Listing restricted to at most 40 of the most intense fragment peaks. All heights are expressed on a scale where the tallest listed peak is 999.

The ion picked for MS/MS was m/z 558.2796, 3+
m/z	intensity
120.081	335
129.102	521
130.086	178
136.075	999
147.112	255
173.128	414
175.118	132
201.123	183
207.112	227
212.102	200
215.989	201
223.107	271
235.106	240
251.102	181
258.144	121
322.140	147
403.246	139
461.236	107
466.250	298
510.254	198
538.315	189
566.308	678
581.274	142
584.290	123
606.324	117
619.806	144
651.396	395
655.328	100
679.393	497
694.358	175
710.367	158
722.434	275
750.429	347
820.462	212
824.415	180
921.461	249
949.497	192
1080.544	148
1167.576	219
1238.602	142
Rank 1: ISYAASMETIKEAMK
Match confidence: 99%
Molecular formula: C72H121N17O24S2 | Monoisotopic mass: 1671.8212 Da | Explained intensity: 44% | Cleavages seen: 9 of 14 | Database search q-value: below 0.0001 | Protein: Aminotransferase (IGS65_007805, A0AAX1K1Z3) | Residues: 366-380 | Precursor neutral mass: 1671.817 Da | Order not shown by the fragments: I1-S2, T9-I10, K11-M14
Peak assignments:
* 129.102 = y1-H2O
* 130.086 = y1-NH3
* 136.075 = imm. Y
* 147.112 = y1
* 173.128 = a2
* 201.123 = b2
* 322.140 = int SYA
* 466.250 = y8-H2O²⁺
* 584.290 = y10²⁺
* 606.324 = y5
* 619.806 = y11²⁺
* 655.328 = y12²⁺
* 820.462 = y7
* 949.497 = y8
* 1080.544 = y9
* 1167.576 = y10
* 1238.602 = y11
Further peaks fit a co-eluting peptide: RVFYIAPNSLSFEK, charge 3, m/z 557.63; its peaks: b3 403.246, y4 510.254, b4 566.308, b5 679.393, y6 710.367, b6 750.429, y7 824.415, y8 921.461

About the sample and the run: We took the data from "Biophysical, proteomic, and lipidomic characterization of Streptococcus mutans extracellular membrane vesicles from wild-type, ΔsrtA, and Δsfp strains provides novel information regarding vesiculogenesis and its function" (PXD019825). Species of origin: Streptococcus mutans serotype C. Experimental condition: material: cytoplasmic membrane; medium: Terleckyj defined medium; genotype: wild type. The protease used was trypsin. The mass spectrometer used for acquisition was Q Exactive HF.